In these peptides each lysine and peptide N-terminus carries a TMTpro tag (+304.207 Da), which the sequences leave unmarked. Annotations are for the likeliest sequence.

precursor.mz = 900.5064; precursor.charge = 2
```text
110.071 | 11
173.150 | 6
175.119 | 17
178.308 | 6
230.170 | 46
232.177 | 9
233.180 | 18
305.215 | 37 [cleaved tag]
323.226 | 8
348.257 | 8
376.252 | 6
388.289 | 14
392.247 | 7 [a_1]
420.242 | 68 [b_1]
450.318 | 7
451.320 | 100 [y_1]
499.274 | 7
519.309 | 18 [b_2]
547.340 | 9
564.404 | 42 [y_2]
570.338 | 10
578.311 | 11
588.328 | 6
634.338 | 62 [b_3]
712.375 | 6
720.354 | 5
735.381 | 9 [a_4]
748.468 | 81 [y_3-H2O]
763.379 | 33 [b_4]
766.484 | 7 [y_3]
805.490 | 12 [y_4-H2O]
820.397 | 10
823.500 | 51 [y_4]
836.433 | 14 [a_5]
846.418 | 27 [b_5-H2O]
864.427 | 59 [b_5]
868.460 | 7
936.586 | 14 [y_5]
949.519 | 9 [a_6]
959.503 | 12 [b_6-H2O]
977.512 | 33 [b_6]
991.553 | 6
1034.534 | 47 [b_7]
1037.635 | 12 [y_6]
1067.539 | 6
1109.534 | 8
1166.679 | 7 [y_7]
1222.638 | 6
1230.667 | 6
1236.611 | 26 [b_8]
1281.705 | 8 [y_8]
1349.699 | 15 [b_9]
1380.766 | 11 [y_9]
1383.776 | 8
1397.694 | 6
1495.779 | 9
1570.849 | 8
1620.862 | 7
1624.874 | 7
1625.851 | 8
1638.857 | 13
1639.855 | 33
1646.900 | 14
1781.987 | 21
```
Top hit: DVDETIGW[+15.9949]IK
Confidence in the match: probable
PTMs: oxidation on W8; Chemical formula: C69[13C]14H132N14[15N]4O25; Monoisotopic mass: 1798.9962 Da; Precursor error: +1.1 ppm; Intensity explained: 68%; From protein: Spectrin alpha chain, non-erythrocytic 1 (Sptan1, P16546); Position in protein: 263-272; Residues whose order the peaks leave open: none

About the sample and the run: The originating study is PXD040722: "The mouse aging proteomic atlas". Sample: Mus musculus. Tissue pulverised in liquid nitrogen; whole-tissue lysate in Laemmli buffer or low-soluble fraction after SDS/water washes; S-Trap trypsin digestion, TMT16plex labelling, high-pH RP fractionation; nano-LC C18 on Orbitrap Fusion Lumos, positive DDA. The sample: strain: C57BL/6J; genotype: wild type; mixed in run: ages 6, 15, 24 and 30 months. The proteins were cleaved with trypsin. The peptides were measured on Orbitrap Fusion Lumos.